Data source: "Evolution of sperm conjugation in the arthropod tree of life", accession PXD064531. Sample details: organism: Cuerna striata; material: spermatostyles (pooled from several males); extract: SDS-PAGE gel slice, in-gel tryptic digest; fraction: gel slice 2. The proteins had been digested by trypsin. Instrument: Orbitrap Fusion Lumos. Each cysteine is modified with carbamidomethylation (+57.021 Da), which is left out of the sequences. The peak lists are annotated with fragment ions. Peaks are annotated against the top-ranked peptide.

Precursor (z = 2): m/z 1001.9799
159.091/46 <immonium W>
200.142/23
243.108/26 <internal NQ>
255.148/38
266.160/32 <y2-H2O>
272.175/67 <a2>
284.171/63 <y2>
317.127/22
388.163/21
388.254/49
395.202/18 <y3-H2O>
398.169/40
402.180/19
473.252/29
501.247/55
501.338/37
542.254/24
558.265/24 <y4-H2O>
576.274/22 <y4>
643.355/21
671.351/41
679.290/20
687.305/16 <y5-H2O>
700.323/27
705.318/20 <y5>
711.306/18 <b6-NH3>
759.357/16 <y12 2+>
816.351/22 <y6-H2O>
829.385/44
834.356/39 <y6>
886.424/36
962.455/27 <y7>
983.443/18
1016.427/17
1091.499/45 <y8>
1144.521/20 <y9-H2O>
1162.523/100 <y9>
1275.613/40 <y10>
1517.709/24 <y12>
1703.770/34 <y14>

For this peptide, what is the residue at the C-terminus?
Lysine, written K.

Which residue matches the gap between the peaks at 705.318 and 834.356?
The distance between the peaks is 129.038, which fits the residue mass of glutamate (E), 129.043.

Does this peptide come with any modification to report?
No.

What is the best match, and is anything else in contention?
  WLDANQLAEKEEYEHK [very high]

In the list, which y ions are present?
y2, y4, y5, y6, y7, y8, y9, y10, y12 and y14.